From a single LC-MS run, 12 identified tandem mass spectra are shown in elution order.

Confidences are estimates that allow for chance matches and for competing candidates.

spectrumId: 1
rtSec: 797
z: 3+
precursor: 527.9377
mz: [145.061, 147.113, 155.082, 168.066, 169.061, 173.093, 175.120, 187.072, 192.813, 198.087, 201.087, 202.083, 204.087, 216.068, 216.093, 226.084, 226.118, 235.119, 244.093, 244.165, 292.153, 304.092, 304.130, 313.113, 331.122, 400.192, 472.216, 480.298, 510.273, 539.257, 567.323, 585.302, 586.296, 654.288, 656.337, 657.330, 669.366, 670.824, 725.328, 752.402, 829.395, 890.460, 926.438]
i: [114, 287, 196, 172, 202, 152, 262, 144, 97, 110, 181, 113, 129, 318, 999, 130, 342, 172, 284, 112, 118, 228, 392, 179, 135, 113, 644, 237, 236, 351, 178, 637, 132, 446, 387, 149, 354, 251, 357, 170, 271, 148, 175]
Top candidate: RGEEIASSGQSPHVK - 99%
Precursor mass error: +0.4 ppm
Share of listed intensity explained: 24%
Bonds covered: 7 of 14
Fragment annotation: {"b4": 472.216, "b5": 585.302, "b6": 656.337, "y1": 147.113, "y4": 480.298, "y5": 567.323, "y7": 752.402}

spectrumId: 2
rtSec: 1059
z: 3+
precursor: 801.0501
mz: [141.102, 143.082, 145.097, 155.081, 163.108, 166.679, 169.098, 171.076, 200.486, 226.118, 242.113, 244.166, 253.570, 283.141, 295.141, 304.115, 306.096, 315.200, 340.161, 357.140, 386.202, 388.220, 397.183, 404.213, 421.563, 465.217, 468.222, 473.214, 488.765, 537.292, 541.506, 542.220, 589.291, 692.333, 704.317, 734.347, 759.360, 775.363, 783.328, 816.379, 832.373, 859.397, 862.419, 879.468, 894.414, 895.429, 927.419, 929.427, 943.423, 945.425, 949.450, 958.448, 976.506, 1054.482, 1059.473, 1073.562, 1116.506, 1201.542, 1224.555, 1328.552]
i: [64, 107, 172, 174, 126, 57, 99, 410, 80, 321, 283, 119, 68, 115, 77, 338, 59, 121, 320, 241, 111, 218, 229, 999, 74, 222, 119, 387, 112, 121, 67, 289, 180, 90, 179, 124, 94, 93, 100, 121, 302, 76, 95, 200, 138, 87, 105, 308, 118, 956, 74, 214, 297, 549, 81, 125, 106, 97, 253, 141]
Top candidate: KNEGTYYSPSGSGPPPSGSHVAPK - 90%
Precursor mass error: -2.6 ppm
Share of listed intensity explained: 16%
Bonds covered: 6 of 23
Fragment annotation: {"b2-NH3": 226.118, "y10": 976.506, "y9": 879.468, "b14-H2O 2+": 704.317, "b13": 1328.552, "y11": 1073.562, "y11 2+": 537.292, "y3": 315.200, "y2": 244.166, "b8": 943.423, "y10 2+": 488.765}

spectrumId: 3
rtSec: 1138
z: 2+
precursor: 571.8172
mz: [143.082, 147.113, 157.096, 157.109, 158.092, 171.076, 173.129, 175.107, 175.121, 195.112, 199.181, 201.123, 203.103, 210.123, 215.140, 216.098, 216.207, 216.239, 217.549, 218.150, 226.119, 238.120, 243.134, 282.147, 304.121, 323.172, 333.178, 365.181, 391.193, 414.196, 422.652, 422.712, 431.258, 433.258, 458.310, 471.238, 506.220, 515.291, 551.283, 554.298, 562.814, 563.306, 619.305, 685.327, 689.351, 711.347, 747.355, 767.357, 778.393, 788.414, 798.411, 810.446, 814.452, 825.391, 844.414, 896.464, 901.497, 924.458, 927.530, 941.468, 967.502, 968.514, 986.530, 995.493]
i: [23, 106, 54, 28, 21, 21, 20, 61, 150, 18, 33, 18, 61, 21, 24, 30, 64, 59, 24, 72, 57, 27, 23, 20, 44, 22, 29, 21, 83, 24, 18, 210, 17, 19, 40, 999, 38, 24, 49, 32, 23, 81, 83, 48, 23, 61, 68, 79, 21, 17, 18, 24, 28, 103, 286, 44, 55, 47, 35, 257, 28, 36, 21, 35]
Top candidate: RQAEAELGLR - 90%
Precursor mass error: -0.5 ppm
Share of listed intensity explained: 13%
Bonds covered: 4 of 9
Fragment annotation: {"y1": 175.121, "b7-NH3 2+": 391.193, "p-NH3 2+": 563.306, "b6": 685.327, "y4": 458.310, "b9": 968.514, "y1-H2O": 157.109, "p-H2O 2+": 562.814, "y1-NH3": 158.092, "y9": 986.530, "b7": 798.411}
Apparently also in the isolation window: RYIYDNVAK (2+, m/z 571.30): y1 147.113, y2 218.150, b3 433.258, b5 711.347, b6 825.391, b7 924.458, b8 995.493

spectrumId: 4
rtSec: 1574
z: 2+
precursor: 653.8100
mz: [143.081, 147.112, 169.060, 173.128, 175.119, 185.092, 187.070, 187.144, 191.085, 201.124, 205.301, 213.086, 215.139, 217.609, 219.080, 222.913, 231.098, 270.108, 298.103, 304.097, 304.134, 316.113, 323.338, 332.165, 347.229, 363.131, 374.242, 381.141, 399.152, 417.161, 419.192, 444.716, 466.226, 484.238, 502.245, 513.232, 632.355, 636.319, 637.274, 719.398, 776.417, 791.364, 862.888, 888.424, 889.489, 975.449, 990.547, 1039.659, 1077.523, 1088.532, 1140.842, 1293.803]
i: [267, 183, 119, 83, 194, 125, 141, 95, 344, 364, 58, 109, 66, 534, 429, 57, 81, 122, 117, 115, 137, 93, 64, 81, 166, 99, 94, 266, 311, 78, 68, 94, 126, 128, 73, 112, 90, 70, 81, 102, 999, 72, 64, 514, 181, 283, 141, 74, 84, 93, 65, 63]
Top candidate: SMISPSGSC(+57.02)GPVK - 90%
Precursor mass error: -0.2 ppm
Share of listed intensity explained: 25%
Bonds covered: 5 of 12
Fragment annotation: {"y9": 888.424, "b2": 219.080, "a2": 191.085, "y10": 975.449, "y1": 147.112, "y9 2+": 444.716, "y11": 1088.532, "b3": 332.165, "y8": 791.364, "b4": 419.192}
Apparently also in the isolation window: EGETIGSGEVTVK (2+, m/z 653.33): b2 187.070, b3 316.113, y3 347.229, b4 417.161, y8 776.417, y10 990.547

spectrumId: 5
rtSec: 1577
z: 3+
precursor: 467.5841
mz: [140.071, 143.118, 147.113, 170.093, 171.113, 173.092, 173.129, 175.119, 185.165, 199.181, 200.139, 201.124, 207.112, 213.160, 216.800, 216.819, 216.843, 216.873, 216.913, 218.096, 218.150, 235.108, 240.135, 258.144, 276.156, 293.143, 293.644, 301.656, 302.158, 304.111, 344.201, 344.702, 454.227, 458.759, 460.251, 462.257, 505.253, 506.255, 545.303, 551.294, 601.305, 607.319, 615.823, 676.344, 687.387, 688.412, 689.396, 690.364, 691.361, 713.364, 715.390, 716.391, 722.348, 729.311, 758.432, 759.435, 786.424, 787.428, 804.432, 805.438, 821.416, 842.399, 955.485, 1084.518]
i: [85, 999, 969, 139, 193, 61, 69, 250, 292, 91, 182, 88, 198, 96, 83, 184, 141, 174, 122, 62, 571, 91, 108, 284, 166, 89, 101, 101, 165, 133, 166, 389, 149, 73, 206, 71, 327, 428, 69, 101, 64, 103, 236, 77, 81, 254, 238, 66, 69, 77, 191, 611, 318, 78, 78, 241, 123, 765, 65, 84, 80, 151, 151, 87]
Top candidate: GLEADRQELIEK - 90%
Precursor mass error: -0.2 ppm
Share of listed intensity explained: 25%
Bonds covered: 5 of 11
Fragment annotation: {"a2": 143.118, "y1": 147.113, "y2-H2O": 258.144, "y6": 759.435, "y10 2+": 615.823, "b2": 171.113, "y2": 276.156, "y9 2+": 551.294}

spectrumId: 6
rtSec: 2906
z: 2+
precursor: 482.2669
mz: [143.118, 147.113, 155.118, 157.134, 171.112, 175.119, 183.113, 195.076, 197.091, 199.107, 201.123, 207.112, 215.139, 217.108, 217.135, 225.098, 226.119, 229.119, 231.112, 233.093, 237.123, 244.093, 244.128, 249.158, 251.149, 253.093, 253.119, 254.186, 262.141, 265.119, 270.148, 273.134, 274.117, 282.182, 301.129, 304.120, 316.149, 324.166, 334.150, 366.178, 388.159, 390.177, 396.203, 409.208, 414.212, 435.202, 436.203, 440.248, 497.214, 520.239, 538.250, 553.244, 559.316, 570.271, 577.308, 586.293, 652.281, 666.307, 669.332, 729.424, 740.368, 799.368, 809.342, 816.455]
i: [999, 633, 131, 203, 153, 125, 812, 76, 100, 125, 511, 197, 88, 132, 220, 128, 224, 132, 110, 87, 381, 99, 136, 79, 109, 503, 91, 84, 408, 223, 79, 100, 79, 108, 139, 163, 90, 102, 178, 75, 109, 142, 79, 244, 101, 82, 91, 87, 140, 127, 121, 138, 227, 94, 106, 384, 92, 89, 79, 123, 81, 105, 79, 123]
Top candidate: FSGLAAELR - 90%
Precursor mass error: +0.7 ppm
Share of listed intensity explained: 8%
Bonds covered: 4 of 8
Fragment annotation: {"y5": 559.316, "a2": 207.112, "y1": 175.119, "y7": 729.424, "y8": 816.455, "b3-H2O": 274.117}

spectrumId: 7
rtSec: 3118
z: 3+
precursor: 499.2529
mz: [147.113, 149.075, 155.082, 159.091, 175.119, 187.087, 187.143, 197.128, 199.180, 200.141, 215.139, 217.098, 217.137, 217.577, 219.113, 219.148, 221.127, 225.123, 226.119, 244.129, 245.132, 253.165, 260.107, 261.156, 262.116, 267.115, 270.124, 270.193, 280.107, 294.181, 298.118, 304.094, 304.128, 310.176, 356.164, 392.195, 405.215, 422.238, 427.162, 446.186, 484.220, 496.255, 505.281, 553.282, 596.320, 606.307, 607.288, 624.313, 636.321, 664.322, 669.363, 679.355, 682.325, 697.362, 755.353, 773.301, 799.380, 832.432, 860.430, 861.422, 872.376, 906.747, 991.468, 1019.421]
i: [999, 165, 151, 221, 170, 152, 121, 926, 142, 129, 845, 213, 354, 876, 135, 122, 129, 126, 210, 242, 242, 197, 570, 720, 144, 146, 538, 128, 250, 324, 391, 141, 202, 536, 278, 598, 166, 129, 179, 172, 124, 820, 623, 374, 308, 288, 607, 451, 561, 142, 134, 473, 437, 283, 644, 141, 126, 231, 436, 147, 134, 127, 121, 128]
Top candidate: IRYYTYMIMNK - 99%
Precursor mass error: +0.4 ppm
Share of listed intensity explained: 30%
Bonds covered: 8 of 10
Fragment annotation: {"y1": 147.113, "y2": 261.156, "y4": 505.281, "y3": 392.195, "y5": 636.321, "b5-H2O": 679.355, "b6": 860.430, "b4": 596.320, "b5": 697.362, "y2-NH3": 244.129, "a6": 832.432, "b2-NH3": 253.165, "b2": 270.193, "y6": 799.380, "b7": 991.468}

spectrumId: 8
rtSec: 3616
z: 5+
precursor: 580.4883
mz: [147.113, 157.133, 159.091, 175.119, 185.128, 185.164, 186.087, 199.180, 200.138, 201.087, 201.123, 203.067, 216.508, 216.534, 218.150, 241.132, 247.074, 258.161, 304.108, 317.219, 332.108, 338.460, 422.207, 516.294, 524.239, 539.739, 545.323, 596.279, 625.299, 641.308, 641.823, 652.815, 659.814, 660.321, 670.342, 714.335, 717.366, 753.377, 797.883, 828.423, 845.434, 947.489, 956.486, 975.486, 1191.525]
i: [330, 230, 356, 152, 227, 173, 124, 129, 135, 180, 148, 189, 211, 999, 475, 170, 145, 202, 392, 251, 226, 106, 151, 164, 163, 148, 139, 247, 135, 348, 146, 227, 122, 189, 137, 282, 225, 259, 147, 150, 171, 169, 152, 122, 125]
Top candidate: WVGGHHPC(+57.02)FIIAEIGQNHQGDLDVAK - 90%
Precursor mass error: +0.7 ppm
Share of listed intensity explained: 41%
Bonds covered: 10 of 25
Fragment annotation: {"y2": 218.150, "Imm-W": 159.091, "y12 2+": 641.308, "y1": 147.113, "y14-H2O 2+": 753.377, "y3": 317.219, "b10 2+": 596.279, "b11 2+": 652.815, "y7": 717.366, "a2": 258.161, "y8": 845.434, "y8-NH3": 828.423, "y2-NH3": 201.123, "b9 2+": 539.739, "y15 2+": 797.883, "y5": 545.323, "y2-H2O": 200.138}

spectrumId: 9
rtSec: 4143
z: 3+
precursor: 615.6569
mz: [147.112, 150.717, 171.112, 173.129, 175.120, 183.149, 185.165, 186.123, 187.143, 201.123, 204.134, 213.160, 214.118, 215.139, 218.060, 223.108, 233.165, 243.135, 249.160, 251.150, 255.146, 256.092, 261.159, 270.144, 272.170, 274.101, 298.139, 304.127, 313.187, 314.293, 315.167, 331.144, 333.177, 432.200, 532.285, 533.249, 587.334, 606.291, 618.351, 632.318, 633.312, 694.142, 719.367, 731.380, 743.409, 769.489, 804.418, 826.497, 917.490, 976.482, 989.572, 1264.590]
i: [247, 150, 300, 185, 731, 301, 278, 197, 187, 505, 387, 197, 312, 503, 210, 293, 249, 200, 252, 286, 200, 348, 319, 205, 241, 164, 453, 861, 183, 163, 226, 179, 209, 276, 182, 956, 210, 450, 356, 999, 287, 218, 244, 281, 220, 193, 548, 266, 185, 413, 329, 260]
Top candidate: GSEVNVIGIGTSVVTC(+57.02)PR - 90%
Precursor mass error: +1.4 ppm
Share of listed intensity explained: 29%
Bonds covered: 8 of 17
Fragment annotation: {"y5": 632.318, "y4": 533.249, "y1": 175.120, "y9": 976.482, "b3-H2O": 256.092, "y6": 731.380, "y3": 432.200, "y2": 272.170, "y2-NH3": 255.146, "int VNV": 313.187, "b3": 274.101}
Apparently also in the isolation window: C(+57.02)GILHPGEDFLC(+57.02)LEGK (3+, m/z 615.63): y1 147.112, y2 204.134, b2 218.060, b3 331.144, y3 333.177, y5 606.291, y6 719.367, y11 1264.590

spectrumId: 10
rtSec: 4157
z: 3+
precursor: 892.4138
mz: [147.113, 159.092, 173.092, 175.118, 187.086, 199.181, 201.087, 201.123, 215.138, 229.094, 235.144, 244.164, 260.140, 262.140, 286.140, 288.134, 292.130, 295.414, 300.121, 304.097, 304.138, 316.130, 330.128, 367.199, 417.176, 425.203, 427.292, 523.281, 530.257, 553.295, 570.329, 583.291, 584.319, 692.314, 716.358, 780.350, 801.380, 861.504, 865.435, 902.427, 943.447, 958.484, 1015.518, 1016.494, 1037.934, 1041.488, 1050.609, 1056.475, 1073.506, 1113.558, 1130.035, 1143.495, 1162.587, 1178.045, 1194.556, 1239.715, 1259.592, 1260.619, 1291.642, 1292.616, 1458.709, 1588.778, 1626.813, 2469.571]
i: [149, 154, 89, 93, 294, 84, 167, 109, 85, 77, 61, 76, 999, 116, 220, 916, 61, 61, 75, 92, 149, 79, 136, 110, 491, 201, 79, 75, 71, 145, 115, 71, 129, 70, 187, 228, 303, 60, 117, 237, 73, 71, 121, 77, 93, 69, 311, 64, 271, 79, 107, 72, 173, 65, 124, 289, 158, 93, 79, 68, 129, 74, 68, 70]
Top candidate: TWELANNMQEAQSVDEIYKYDK - 99%
Precursor mass error: -0.9 ppm
Share of listed intensity explained: 45%
Bonds covered: 11 of 21
Fragment annotation: {"a2": 260.140, "b2": 288.134, "b3": 417.176, "y8": 1073.506, "y3": 425.203, "y5": 716.358, "Imm-W": 159.092, "y1": 147.113, "y4": 553.295, "y12": 1458.709, "y20 2+": 1194.556, "y2": 262.140, "y19 2+": 1130.035, "int WE": 316.130, "int NN": 229.094, "b5-H2O": 583.291, "b4": 530.257, "y7": 958.484, "y8-NH3": 1056.475}
Apparently also in the isolation window: AEEYEFLTPMEEAPK (2+, m/z 892.41): b2 201.087, y2 244.164, b3 330.128, y7 801.380, y8 902.427, y9 1015.518, y10 1162.587

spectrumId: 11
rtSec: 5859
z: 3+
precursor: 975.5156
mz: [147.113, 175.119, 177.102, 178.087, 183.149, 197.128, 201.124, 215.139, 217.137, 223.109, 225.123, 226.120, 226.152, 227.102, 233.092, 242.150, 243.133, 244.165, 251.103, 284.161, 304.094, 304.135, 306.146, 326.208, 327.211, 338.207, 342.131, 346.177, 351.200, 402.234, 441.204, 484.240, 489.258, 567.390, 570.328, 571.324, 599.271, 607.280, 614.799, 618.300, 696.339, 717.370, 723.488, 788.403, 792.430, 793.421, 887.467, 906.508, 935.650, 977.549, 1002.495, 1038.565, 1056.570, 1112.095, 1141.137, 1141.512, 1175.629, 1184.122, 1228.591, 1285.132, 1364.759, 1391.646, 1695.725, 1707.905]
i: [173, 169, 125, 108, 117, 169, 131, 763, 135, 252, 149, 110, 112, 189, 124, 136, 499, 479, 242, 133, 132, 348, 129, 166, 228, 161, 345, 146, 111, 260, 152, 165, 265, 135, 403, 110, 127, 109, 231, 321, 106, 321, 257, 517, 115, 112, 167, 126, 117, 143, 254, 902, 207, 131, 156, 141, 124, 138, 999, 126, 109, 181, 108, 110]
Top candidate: EILSDSGFPASIDDINEADLVRPLLPK - 90%
Precursor mass error: +2.4 ppm
Share of listed intensity explained: 31%
Bonds covered: 10 of 26
Fragment annotation: {"y19 2+": 1038.565, "a2": 215.139, "b2": 243.133, "y2": 244.165, "y6": 723.488, "y1": 147.113, "int PASID": 484.240, "b3-H2O": 338.207, "b2-H2O": 225.123, "y22 2+": 1184.122, "y5": 567.390, "y20 2+": 1112.095, "y22-NH3 2+": 1175.629, "y8": 935.650, "y2-H2O": 226.152, "y15": 1707.905}

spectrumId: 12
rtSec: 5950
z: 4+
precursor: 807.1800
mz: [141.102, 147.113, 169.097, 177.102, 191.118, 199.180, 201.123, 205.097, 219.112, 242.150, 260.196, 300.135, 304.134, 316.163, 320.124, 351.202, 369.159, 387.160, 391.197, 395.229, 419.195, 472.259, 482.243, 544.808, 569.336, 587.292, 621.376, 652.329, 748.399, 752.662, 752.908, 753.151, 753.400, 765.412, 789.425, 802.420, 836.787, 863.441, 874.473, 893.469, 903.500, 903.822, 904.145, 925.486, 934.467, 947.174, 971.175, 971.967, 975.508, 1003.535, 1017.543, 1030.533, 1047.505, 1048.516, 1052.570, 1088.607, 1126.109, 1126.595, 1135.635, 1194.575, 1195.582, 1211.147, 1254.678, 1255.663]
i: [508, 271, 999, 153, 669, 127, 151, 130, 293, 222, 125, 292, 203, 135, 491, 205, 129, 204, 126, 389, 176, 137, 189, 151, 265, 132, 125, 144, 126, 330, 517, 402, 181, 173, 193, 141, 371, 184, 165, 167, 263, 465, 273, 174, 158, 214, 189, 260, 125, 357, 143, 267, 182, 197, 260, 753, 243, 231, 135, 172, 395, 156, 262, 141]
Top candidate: AFPAMSLSGLFANAVLRAQHLHQLAADTFK - 99%
Precursor mass error: -0.3 ppm
Share of listed intensity explained: 34%
Bonds covered: 16 of 29
Fragment annotation: {"a2": 191.118, "y3": 395.229, "y23 3+": 836.787, "b2": 219.112, "int PAM": 300.135, "y1": 147.113, "y9": 1030.533, "y25 3+": 903.500, "y23 2+": 1254.678, "y19 2+": 1052.570, "y20 2+": 1126.109, "y10-NH3": 1126.595, "y26 3+": 947.174, "y29 4+": 789.425, "int MSLS": 419.195, "y7": 765.412, "y8": 893.469, "y24 3+": 874.473, "y22 2+": 1211.147, "y6": 652.329, "b3": 316.163, "b10": 975.508}

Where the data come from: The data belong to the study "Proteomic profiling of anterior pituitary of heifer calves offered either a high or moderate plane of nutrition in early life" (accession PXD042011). The sample was obtained from Bos taurus. enzyme=trypsin. Acquisition details: instrument Q Exactive HF, fragmentation HCD.